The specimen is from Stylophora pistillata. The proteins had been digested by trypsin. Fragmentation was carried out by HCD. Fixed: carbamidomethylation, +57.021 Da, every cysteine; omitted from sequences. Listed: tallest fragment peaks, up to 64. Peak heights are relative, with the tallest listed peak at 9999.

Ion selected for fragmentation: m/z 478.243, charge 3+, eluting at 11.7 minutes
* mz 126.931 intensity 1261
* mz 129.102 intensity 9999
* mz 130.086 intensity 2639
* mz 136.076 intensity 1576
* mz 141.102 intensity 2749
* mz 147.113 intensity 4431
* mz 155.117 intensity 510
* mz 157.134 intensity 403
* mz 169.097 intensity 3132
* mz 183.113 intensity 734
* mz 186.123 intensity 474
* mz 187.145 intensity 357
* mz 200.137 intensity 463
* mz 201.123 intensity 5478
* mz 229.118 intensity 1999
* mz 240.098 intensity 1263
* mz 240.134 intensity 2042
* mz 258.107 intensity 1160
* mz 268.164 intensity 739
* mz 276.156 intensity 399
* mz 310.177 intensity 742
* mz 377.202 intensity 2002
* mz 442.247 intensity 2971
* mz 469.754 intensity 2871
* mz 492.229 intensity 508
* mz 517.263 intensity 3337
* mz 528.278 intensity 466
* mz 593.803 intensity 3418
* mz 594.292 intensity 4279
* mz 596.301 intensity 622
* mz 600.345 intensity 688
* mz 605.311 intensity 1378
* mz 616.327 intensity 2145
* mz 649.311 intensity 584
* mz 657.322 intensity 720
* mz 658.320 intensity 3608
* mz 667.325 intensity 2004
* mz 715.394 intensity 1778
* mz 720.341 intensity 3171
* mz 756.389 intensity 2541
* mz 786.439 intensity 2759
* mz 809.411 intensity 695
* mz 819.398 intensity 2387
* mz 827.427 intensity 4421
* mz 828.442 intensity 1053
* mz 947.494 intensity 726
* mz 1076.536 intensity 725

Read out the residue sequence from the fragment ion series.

A precursor at m/z 478.243 with charge 3+ means a neutral mass of 1431.707 Da.

y ladder (C-terminus first), start = water + proton (19.018):
y1 147.113: +128.095 = K
y2 276.156: +129.043 = E
y3 377.202: +101.046 = T
y4 492.229: +115.027 = D
y5 605.311: +113.082 = L/I
y6 720.341: +115.030 = D
y7 819.398: +99.057 = V
y8 947.494: +128.096 = K
y9 1076.536: +129.042 = E
Spacing between the final y ion and MH+: 356.18 = a stretch of undetermined residues

That gives (356.18 Da)EKVDLDTEK; these steps do not settle the rest. Any L could be I.

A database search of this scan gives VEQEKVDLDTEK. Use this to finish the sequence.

356.18 Da is VEQ, whose residues add up to 356.170.
Its calculated mass is 1431.709 Da, and the precursor gives 1431.707.

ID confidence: confident, 99%
Fragment matches: 147.113 -> y1; 276.156 -> y2; 377.202 -> y3; 492.229 -> y4; 605.311 -> y5; 720.341 -> y6; 819.398 -> y7; 947.494 -> y8; 1076.536 -> y9; 667.325 -> y11++; 229.118 -> b2; 129.102 -> y1-H2O; 130.086 -> y1-NH3; 593.803 -> y10-H2O++; 594.292 -> y10-NH3++; 658.320 -> y11-H2O++; 596.301 -> b5-H2O; 201.123 -> a2; 240.098 -> internal EQ-H2O; 258.107 -> internal EQ